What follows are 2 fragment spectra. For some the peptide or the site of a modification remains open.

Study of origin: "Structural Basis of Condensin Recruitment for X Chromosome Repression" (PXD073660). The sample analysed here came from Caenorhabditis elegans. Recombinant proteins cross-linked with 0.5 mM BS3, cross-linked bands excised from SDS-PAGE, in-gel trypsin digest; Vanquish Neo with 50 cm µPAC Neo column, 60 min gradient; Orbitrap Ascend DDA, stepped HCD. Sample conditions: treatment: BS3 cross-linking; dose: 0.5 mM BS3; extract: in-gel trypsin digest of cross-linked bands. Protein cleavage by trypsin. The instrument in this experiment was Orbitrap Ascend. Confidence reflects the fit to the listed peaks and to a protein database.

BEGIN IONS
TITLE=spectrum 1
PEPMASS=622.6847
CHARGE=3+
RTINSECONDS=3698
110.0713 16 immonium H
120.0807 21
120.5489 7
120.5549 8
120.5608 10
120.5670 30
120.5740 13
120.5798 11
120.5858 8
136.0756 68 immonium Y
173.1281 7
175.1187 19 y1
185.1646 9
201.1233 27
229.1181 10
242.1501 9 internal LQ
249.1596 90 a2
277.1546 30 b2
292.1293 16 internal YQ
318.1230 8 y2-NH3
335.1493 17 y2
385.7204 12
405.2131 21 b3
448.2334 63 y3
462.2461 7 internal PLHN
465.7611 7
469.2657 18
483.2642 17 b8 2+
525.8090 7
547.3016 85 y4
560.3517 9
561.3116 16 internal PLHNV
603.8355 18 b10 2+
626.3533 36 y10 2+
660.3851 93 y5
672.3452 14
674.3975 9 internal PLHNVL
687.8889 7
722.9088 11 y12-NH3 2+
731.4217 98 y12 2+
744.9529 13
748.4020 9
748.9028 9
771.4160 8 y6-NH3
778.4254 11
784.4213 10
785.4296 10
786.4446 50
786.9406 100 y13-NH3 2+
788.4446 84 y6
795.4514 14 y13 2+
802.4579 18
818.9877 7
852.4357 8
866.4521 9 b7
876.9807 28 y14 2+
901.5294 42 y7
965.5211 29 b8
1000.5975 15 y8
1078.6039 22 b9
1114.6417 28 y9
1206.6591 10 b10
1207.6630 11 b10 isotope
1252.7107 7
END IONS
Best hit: IYQPLHNVLQLVIC[+57.0215]R
Assignment confidence: 75%
Also possible: another sequence or form 25%

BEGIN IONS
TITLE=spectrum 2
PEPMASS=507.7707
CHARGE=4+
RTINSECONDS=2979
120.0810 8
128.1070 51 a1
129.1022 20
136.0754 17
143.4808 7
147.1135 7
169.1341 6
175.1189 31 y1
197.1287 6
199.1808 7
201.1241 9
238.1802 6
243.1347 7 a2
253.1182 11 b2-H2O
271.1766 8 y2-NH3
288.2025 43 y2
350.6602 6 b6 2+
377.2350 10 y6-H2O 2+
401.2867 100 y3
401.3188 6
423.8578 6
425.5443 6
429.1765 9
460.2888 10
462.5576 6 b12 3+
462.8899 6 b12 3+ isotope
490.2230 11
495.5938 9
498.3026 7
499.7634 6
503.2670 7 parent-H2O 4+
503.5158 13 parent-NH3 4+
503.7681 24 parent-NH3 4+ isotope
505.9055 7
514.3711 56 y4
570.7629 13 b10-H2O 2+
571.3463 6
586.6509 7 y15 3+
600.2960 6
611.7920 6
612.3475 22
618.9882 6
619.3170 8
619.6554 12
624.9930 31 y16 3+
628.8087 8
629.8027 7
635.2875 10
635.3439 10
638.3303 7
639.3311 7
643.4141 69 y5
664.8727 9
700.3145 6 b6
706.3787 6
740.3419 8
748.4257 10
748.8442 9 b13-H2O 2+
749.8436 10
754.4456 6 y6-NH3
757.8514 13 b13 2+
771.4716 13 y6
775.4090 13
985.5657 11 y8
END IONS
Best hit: [+42.0106]-IDDKDASQKDVQELLLR
Assignment confidence: 80%
Also possible: another sequence or form 20%